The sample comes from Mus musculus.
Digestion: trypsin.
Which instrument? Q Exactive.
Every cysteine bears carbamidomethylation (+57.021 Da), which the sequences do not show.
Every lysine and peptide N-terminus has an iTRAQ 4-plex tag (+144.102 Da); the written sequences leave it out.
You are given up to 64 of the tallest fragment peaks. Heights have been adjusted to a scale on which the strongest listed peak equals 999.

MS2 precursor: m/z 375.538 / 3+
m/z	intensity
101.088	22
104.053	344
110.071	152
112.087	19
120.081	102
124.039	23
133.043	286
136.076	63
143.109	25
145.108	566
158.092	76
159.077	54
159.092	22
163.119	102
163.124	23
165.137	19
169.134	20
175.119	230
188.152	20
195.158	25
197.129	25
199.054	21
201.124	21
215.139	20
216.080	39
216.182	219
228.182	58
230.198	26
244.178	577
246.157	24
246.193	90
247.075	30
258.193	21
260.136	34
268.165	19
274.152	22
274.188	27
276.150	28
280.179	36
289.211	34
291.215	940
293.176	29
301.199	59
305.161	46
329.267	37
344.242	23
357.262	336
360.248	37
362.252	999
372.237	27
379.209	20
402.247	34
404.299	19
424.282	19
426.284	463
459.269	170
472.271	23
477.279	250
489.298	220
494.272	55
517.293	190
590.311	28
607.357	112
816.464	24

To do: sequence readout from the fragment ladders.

In neutral form, the 3+ precursor at m/z 375.538 has a mass of 1123.592 Da.

y series, C-terminal residue first, counted from water plus a proton (19.018):
y1 291.215: +272.197 = K(+144.10)
y2 362.252: +71.037 = A
y3 477.279: +115.027 = D
What remains between the final y ion and the whole peptide (MH+)? 647.32 = an open gap

b ladder (N-terminus first), start = proton (1.007):
b1 244.178: +243.171 = V with the terminal +144.10
b2 357.262: +113.084 = L/I
b3 517.293: +160.031 = C(+57.02)

Across the two ladders, b 517.293 to the complement of y 477.279: 131.03 = M

Record: peptide VLCMDAK, matched; mass 1123.597 Da, calculated. The steps do not tell L from I, so the letters chosen there are not shown by the ladders.

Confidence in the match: 0.99
Annotated peaks: Imm-M 104.053, Imm-C(cam) 133.043, tag ion 145.108, a1 216.182, b1 244.178, int(MD) 247.075, y1-17 274.188, y1 291.215, a2 329.267, y2-18 344.242, b2 357.262, y2 362.252, y3-18 459.269, y3 477.279, a3 489.298, b3 517.293, y4-18 590.311